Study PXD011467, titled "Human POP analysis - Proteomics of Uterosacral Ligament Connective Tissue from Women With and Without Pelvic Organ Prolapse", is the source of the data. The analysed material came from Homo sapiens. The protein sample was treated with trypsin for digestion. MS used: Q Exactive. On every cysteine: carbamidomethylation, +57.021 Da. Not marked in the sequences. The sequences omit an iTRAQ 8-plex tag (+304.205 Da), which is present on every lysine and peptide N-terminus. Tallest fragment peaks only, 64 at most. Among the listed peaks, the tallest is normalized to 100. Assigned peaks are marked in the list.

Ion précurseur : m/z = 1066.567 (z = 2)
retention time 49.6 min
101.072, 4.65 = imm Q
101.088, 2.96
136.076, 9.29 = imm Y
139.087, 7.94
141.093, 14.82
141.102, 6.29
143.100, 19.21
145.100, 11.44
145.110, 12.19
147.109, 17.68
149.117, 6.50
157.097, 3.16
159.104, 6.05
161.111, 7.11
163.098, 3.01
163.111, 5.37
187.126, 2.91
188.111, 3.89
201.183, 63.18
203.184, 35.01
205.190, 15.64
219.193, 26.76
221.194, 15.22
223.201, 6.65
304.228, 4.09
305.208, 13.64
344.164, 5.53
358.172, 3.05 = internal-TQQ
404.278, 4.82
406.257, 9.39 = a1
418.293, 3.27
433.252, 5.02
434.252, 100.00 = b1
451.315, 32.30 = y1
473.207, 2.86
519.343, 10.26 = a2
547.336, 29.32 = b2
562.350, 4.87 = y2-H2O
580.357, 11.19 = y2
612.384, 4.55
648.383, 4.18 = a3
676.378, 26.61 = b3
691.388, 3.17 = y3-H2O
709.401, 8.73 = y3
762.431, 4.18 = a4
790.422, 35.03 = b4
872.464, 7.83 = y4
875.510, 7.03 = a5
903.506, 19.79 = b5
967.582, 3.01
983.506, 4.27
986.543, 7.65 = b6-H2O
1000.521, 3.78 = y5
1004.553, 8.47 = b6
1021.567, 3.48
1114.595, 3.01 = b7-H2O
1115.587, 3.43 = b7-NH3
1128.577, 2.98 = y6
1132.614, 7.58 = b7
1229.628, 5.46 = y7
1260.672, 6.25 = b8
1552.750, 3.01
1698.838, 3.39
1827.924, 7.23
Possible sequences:
#1 EIENLTQQYEEK (99%)
Modified residues: only the fixed ones
Elemental formula: C79[13C]14H150N22[15N]2O32
Calculated mass: 2131.1258 Da
Share of listed intensity explained: 51%
Cleavages seen: 11 of 11
Protein's organism: Homo sapiens
Measured neutral mass: 2131.119 Da
Residues the ladder does not order: none